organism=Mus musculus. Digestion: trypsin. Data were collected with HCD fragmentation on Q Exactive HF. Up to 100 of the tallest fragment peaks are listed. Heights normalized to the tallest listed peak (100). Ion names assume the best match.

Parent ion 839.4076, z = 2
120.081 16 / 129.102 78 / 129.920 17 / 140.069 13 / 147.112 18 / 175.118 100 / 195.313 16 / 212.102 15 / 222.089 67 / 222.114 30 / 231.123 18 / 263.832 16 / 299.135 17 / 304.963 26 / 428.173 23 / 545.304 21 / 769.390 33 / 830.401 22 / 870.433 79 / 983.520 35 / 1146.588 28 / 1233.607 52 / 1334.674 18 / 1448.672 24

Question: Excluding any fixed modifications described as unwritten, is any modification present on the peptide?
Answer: No.

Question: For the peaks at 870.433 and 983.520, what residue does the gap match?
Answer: A gap of 113.087 fits leucine or isoleucine (L/I), residue mass 113.084.

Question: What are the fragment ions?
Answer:
175.118 y1
545.304 y5
769.390 y7
870.433 y8
983.520 y9
1146.588 y10
1233.607 y11
1334.674 y12
212.102 b2-H2O
428.173 b4-NH3
830.401 p-H2O^2

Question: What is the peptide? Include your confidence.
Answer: QTNTSYLTSHLAADR 0.99

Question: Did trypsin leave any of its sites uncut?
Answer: Zero missed sites.

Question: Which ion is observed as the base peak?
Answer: The ion y1 gives the peak at m/z 175.118; it corresponds to the last residue (R), charge 1+.

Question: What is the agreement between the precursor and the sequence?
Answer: The theoretical value, m/z 839.4132, yields a relative error of -6.7 ppm.

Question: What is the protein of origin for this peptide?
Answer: Casein kinase I isoform gamma-1 (Csnk1g1, Q8BTH8), residues 386 to 400.